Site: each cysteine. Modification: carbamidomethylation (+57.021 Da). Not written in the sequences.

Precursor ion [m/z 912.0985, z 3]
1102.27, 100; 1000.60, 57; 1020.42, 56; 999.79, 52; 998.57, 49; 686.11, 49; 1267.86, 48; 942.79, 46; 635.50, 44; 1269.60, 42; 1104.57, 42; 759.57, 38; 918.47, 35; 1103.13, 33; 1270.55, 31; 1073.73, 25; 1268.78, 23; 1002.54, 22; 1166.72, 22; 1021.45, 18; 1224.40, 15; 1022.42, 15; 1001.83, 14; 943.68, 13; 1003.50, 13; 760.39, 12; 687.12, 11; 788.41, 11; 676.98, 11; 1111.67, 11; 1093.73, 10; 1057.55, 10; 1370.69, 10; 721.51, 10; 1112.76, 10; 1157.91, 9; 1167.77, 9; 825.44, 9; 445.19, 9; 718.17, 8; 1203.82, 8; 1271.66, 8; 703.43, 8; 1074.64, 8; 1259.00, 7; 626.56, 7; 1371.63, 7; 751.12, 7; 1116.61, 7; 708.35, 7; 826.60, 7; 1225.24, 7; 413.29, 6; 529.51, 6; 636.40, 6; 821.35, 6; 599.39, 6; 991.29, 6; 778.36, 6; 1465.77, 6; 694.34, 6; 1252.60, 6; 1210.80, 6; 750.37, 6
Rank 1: VTSDEGFDGLPVFTPDGNSLSWTHR (very high)
Mods: none; Monoisotopic mass: 2733.2671 Da; Share of listed intensity explained: 55%; Bond coverage: 14 of 24; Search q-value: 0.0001; Protein match: Biopolymer transporter Tol (B9G79_08875, A0A1Z3N8A5); Location: 332-356; Protein's organism: Bdellovibrio bacteriovorus; Neutral mass: 2733.274 Da
Annotated peaks: 413.29 = y3, 599.39 = y4, 1000.60 = y8, 1057.55 = y9, 529.51 = y9 2+, 1269.60 = y11, 635.50 = y11 2+, 1370.69 = y12, 759.57 = y13 2+, 942.79 = y17 2+, 999.79 = y18 2+, 1073.73 = y19 2+, 1102.27 = y20 2+, 1166.72 = y21 2+, 778.36 = y21 3+, 1224.40 = y22 2+, 1267.86 = y23 2+, 1465.77 = b14, 1252.60 = y11-NH3, 676.98 = y12-H2O 2+, 750.37 = y13-H2O 2+, 718.17 = b7-H2O, 708.35 = a7, 686.11 = y12 2+ or y5, 1270.55 = y11 iso1, 1371.63 = y12 iso1

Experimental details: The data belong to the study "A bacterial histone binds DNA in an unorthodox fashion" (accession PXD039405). Sample conditions: organism: Bdellovibrio bacteriovorus; material: cells; extract: sucrose gradient top fraction (soluble cytosolic proteins); method: LTQ Orbitrap Velos, CID, 120 min stepped gradient. The enzyme used for digestion was trypsin. Fragmented using CID. Fragments were measured at unit resolution, so match them within 0.5 m/z.